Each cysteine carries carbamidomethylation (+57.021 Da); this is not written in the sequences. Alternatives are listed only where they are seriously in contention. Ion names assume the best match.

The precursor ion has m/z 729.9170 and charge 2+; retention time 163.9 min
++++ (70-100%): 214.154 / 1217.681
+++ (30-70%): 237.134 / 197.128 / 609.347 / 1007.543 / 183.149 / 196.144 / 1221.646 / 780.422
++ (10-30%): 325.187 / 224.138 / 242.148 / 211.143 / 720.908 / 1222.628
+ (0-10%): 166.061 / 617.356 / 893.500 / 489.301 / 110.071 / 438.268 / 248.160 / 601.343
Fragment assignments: 248.160: y2 +TK; 489.301: y4 +IQ; 617.356: y5 +Q; 780.422: y6 +Y; 893.500: y7 +L; 1007.543: y8 +N; 1217.681: y10 +PL; 609.347: y10++; 242.148: b2 +QL; 224.138: b2-H2O; 214.154: a2; 720.908: precursor-H2O++; 183.149: internal LP-CO; 211.143: internal LP; 325.187: internal PLN; 438.268: internal LPLN
ID: QLPLNLYQIQTK - 0.50 or QLPINLYQIQTK - 0.50
Observed mass: 1457.819 Da

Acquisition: The sample was obtained from Pseudomonas putida KT2440. Experimental condition: strain: PaW85 (KT2440 isogenic); material: whole cells; genotype: truA deletion; medium: M9 glucose + casamino acids; time: mid-log phase. Protease: trypsin. Analysis was carried out on LTQ Orbitrap XL.